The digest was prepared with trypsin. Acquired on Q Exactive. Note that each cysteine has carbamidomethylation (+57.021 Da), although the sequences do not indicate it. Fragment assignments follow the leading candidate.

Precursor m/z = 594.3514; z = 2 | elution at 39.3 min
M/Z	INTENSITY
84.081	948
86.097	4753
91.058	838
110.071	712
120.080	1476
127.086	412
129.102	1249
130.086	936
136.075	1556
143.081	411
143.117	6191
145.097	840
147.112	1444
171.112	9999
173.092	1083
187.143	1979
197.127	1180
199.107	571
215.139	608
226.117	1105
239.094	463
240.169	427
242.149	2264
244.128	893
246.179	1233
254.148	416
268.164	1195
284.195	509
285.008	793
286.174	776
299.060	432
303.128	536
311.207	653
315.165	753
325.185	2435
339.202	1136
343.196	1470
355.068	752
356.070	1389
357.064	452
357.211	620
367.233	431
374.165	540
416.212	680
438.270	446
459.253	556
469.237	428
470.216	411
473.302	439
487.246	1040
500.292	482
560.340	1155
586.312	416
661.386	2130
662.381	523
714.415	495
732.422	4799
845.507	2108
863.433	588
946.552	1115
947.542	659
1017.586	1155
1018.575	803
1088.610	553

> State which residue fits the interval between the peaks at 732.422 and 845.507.
They sit 113.085 apart, and that matches leucine or isoleucine (L/I) (residue mass 113.084).

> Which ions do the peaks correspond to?
171.112 = b2, 143.117 = a2, 732.422 = y7, 86.097 = imm. L/I, 325.185 = b4-18, 242.149 = b3, 661.386 = y6, 845.507 = y8, 187.143 = TI-28 internal, 343.196 = b4, 147.112 = y1, 129.102 = y1-18, 246.179 = y2, 268.164 = ATI-18 internal, 197.127 = TI-18 internal, 560.340 = y5, 1017.586 = y10, 946.552 = y9, 226.117 = AAT-18 internal, 173.092 = AT internal, 84.081 = imm. K-17, 130.086 = y1-17, 244.128 = AAT internal, 145.097 = AT-28 internal, 286.174 = ATI internal, 315.165 = SNL internal, 416.212 = TSNL internal, 357.211 = AATI internal, 215.139 = TI internal, 374.165 = ATSN internal, 303.128 = TSN internal, 714.415 = y7-18, 500.292 = y10-18(2+), 438.270 = b5-18, 473.302 = y4, 143.081 = AA internal

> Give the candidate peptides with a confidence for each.
VAATIATSNLVK
Posterior probability: 0.99

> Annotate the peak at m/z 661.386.
The ion y6 accounts for m/z 661.386: the last 6 residues (TSNLVK), charge 1+.

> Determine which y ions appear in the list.
y1, y2, y4, y5, y6, y7, y8, y9 and y10.

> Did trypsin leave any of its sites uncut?
Count: 0.

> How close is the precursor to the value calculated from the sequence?
Against the calculated m/z of 594.3533, the error is -3.3 ppm.